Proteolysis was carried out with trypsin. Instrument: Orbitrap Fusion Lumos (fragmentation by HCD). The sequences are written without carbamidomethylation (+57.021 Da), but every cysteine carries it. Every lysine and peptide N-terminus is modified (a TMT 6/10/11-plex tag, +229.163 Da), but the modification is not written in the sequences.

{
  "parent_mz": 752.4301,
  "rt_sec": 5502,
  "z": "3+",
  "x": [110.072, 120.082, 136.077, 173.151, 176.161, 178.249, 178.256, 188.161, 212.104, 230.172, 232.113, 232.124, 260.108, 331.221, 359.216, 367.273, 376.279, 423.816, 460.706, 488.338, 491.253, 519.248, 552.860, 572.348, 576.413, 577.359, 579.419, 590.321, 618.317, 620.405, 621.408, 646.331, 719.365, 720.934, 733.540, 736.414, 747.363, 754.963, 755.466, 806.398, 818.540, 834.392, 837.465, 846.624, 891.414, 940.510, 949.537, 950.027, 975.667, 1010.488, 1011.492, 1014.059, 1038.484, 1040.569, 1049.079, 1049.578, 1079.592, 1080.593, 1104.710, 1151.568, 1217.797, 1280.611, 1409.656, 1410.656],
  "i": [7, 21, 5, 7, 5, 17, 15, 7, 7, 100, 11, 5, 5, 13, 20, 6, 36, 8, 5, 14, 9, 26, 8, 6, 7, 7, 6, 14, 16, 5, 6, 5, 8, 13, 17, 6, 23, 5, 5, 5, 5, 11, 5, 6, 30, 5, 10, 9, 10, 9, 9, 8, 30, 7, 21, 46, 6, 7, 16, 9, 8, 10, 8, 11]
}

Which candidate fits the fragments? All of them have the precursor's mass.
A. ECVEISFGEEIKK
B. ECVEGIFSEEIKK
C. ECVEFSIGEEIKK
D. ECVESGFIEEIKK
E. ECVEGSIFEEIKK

ECVESGFIEEIKK, labeled D. b and y ions matched: 18 for A, 18 for B, 18 for C, 22 for D and 19 for E.

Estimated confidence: secure, 99%
Interpreted peaks:
| m/z | ion |
|---|---|
| 120.082 | imm F |
| 230.172 | intact tag |
| 232.113 | int(CV-CO) |
| 260.108 | int(CV) |
| 331.221 | a1 |
| 359.216 | b1 |
| 367.273 | y2++ |
| 376.279 | y1 |
| 423.816 | y3++ |
| 488.338 | y4++ |
| 491.253 | a2 |
| 519.248 | b2 |
| 552.860 | y5++ |
| 590.321 | a3 |
| 618.317 | b3 |
| 719.365 | a4 |
| 733.540 | y2 |
| 747.363 | b4 |
| 754.963 | y9++ |
| 755.466 | y9++ iso1 |
| 806.398 | a5 |
| 834.392 | b5 |
| 846.624 | y3 |
| 891.414 | b6 |
| 940.510 | b12++ |
| 975.667 | y4 |
| 1010.488 | a7 |
| 1011.492 | a7 iso1 |
| 1038.484 | b7 |
| 1104.710 | y5 |
| 1151.568 | b8 |
| 1217.797 | y6 |
| 1280.611 | b9 |
| 1409.656 | b10 |
| 1410.656 | b10 iso1 |